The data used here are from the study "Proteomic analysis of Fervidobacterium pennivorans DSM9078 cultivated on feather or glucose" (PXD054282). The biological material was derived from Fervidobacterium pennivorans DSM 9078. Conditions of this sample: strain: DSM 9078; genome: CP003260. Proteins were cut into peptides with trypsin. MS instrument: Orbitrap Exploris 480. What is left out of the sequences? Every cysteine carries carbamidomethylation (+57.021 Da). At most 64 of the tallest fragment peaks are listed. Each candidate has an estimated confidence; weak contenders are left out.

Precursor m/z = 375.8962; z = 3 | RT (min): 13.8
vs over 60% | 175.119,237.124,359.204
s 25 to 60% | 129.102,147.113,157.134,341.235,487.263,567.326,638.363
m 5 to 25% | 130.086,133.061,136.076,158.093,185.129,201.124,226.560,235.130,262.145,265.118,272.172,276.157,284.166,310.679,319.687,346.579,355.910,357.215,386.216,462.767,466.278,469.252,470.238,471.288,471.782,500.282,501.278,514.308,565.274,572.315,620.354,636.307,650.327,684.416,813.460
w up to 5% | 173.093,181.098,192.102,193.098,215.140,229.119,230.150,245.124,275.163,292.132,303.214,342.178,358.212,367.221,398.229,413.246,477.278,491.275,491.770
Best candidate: AIKEAVKNPR (99%)
Calculated mass: 1124.6666 Da; Intensity explained: 19%; Bond coverage: 7 of 9; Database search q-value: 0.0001; Protein match: DNA topoisomerase 1 (topA, H9UCV5); Protein positions: 146-155; Neutral mass: 1124.667 Da; Stretches of unproven order: A1-I2, A5-V6
Peak annotations: {"a2": 157.134, "y1-NH3": 158.093, "y1": 175.119, "b2": 185.129, "y2": 272.172, "y3": 386.216, "y7-H2O++": 398.229, "y8-NH3++": 462.767, "y4": 514.308, "y6": 684.416, "y7": 813.460}